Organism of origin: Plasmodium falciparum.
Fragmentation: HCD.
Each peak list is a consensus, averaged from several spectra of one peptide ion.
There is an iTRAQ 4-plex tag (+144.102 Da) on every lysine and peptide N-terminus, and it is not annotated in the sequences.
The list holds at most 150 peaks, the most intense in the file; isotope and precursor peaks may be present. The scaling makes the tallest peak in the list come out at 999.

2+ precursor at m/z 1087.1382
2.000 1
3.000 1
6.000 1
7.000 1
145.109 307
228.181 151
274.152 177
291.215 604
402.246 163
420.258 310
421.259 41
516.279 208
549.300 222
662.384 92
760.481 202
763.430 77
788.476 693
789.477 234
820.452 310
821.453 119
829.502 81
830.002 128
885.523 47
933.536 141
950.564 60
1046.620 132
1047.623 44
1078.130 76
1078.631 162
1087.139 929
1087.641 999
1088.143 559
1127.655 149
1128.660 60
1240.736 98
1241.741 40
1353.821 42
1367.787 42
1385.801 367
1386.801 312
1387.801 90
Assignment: EIEKPLELLGTIEEK
Match probability: 0.99
PTMs: only the fixed ones | Matched intensity: 98% | Bond coverage: 12 of 14 | Order taken from the database: I2-E3, L6-E7
Ion assignments: 145.109 = tag ion, 274.152 = b1+, 291.215 = y1+, 402.246 = y2-H2O+, 420.258 = y2+, 421.259 = y2+ isotope, 516.279 = b3+, 549.300 = y3+, 662.384 = y4+, 760.481 = a4+, 763.430 = y5+, 788.476 = b4+, 789.477 = b4+ isotope, 820.452 = y6+, 821.453 = y6+ isotope, 829.502 = y12++, 830.002 = y12++ isotope, 885.523 = b5+, 933.536 = y7+, 950.564 = y14++, 1046.620 = y8+, 1047.623 = y8+ isotope, 1078.130 = parent-H2O++, 1078.631 = parent-NH3++, 1087.139 = parent++, 1087.641 = parent++ isotope, 1088.143 = parent++ 2nd isotope, 1127.655 = b7+, 1128.660 = b7+ isotope, 1240.736 = b8+, 1241.741 = b8+ isotope, 1353.821 = b9+, 1367.787 = y11-H2O+, 1385.801 = y11+, 1386.801 = y11+ isotope, 1387.801 = y11+ 2nd isotope